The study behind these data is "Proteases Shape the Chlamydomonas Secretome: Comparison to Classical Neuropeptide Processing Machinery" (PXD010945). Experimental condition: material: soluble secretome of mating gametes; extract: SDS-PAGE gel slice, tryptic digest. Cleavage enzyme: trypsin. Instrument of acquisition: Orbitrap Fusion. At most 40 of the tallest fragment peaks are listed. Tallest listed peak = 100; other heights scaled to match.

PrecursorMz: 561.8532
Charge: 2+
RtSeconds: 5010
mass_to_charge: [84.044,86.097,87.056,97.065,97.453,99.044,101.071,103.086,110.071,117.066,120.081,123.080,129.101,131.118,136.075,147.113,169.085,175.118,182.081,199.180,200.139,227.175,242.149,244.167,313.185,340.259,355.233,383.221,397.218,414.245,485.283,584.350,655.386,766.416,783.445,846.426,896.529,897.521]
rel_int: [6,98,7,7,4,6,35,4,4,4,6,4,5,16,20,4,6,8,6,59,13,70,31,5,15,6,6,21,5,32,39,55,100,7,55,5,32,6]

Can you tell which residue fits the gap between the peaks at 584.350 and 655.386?
For a gap of 71.036, the match is alanine (A), with residue mass 71.037.

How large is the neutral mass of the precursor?
First m/z − 1.00728, then × 2: 1121.692 Da.

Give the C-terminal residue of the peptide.
Arginine, i.e. R.

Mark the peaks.
* 175.118 = y1
* 414.245 = y4
* 485.283 = y5
* 584.350 = y6
* 655.386 = y7
* 783.445 = y8
* 896.529 = y9
* 227.175 = b2
* 340.259 = b3
* 397.218 = y4-NH3
* 766.416 = y8-NH3
* 199.180 = a2
* 242.149 = internal LQ
* 313.185 = internal LQA
* 355.233 = internal LLQ
* 84.044 = immonium Q-NH3
* 86.097 = immonium L/I
* 101.071 = immonium Q

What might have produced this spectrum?
- LLLQAVAPAAR (99%)

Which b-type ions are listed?
b2 and b3.

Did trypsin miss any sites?
Missed cleavages: none.

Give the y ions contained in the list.
y1, y4, y5, y6, y7, y8 and y9.